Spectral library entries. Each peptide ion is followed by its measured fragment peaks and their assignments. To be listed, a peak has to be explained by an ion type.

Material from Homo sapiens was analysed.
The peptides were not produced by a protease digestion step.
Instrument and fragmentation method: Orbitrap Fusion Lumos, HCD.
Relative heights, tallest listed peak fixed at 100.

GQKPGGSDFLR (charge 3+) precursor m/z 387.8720
112.087	11	immonium R-NH3
120.081	100	immonium F
158.093	11	a2+
169.061	16	b2-NH3+
175.119	60	y1+
186.087	11	b2+
288.203	49	y2+
424.716	23	y8++
435.272	67	y3+
488.765	18	y9++
550.298	34	y4+
694.352	11	y6+
751.373	42	y7+
848.427	61	y8+
Probability correct: 99%

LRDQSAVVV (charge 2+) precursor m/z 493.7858
118.086	7	y1+
199.144	2	y2-H2O+
217.155	19	y2+
244.093	4	int DQ
327.172	4	b6-H2O++
336.177	4	b6++
377.198	1	b7-NH3++
385.220	1	b3+
385.712	2	b7++
513.278	1	b4+
582.300	2	b5-H2O+
600.309	3	b5+
643.353	5	a6+
654.318	2	b6-NH3+
671.348	38	b6+
742.421	32	a7+
753.389	2	b7-NH3+
770.416	100	b7+
841.489	12	a8+
869.484	22	b8+
Probability correct: 99%

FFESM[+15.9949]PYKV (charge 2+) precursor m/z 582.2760
120.081	100	immonium F
136.076	6	immonium Y
233.128	7	int PY-CO
246.181	14	y2+
249.123	4	int FE-CO
261.123	6	int PY
267.149	76	a2+
277.118	5	int FE
295.144	19	b2+
389.218	18	int PYK
506.297	30	y4+
653.332	4	y5+
676.367	6	y6-CH4SO+
740.365	24	y6+
805.409	27	y7-CH4SO+
851.397	12	y7-H2O+
869.408	59	y7+
952.478	15	y8-CH4SO+
1016.476	25	y8+
Probability correct: 99%

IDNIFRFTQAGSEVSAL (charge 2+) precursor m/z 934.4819
131.082	17	int SA-CO
132.102	12	y1+
159.076	26	int SA
199.071	16	int SE-H2O
201.123	13	a2+
203.139	18	y2+
217.082	13	int SE
229.118	20	b2+
290.171	12	y3+
298.140	13	int SEV-H2O
316.151	11	int SEV
343.161	42	b3+
603.816	13	b10++
632.328	18	b11++
666.838	17	b12-H2O++
731.358	17	b13-H2O++
759.416	24	b6+
906.478	19	b7+
1007.535	33	b8+
1107.597	20	a9+
1135.589	70	b9+
1178.629	28	a10+
1206.625	70	b10+
1263.646	48	b11+
1322.690	14	a12+
1332.672	13	b12-H2O+
1350.678	36	b12+
1412.708	15	y13+
1451.726	26	a13+
1479.723	100	b13+
1550.792	17	a14+
1578.794	22	b14+
Probability correct: 99%